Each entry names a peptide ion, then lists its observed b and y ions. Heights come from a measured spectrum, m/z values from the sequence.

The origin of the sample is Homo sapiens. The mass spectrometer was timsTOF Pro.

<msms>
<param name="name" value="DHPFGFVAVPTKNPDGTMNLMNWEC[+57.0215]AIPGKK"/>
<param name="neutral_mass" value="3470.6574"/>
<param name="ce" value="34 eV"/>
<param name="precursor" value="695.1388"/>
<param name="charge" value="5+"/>
<Mz>1560.766 1446.723 1031.481 871.410 800.373 554.236 542.366 497.214 429.282</Mz>
<h>55 58 100 52 69 88 85 45 51</h>
<label>"y13" "y12" "y18^2+" "b8" "b7" "b5" "y5" "b4" "y4"</label>
</msms>

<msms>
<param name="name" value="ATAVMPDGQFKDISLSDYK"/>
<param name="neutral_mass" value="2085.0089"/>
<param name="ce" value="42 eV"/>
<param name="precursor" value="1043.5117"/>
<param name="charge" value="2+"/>
<Mz>1612.785 1574.788 1400.706 1343.684 1068.557 871.398 825.435 712.351 686.318 571.291 512.235 474.238 425.203 343.198 310.176</Mz>
<h>64 15 15 46 54 60 34 66 49 70 79 87 100 98 81</h>
<label>"y14" "b15" "y12" "y11" "y9" "b9" "y7" "y6" "b7" "b6" "y4" "b5" "y3" "b4" "y2"</label>
</msms>

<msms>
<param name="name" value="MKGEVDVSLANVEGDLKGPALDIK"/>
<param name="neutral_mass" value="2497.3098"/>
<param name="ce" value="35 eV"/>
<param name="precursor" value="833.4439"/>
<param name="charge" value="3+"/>
<Mz>1354.758 1255.689 1126.647 1120.094 1120.067 977.528 970.493 920.015 870.481 841.514 826.965 759.371 734.904 713.419 656.398 572.787 545.275 477.803 446.207 421.261 317.164</Mz>
<h>9 21 12 78 74 44 41 71 38 21 100 9 53 20 11 9 58 54 46 45 24</h>
<label>"y13" "y12" "y11" "y22^2+" "b22^2+" "y19^2+" "b19^2+" "y18^2+" "y17^2+" "y8" "y16^2+" "b7" "y14^2+" "y7" "y6" "b11^2+" "b5" "y9^2+" "b4" "y8^2+" "b3"</label>
</msms>

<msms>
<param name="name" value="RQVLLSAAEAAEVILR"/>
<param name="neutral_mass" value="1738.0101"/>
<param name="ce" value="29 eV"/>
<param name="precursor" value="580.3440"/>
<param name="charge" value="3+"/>
<Mz>1239.669 1110.627 1042.589 1039.589 971.552 968.552 900.515 839.510 791.962 771.472 768.473 726.414 700.435 697.436 629.398 610.404 500.355 497.319 484.780 420.259 401.287 384.740 384.235 305.705 288.203 249.163</Mz>
<h>27 15 14 14 41 23 34 24 6 56 31 6 58 21 57 26 59 23 100 48 35 25 39 55 49 28</h>
<label>"b12" "b11" "y10" "b10" "y9" "b9" "y8" "b8" "y15^2+" "y7" "b7" "b14^2+" "y6" "b6" "y5" "b5" "y4" "b4" "b9^2+" "b8^2+" "y3" "b7^2+" "b3" "b5^2+" "y2" "b4^2+"</label>
</msms>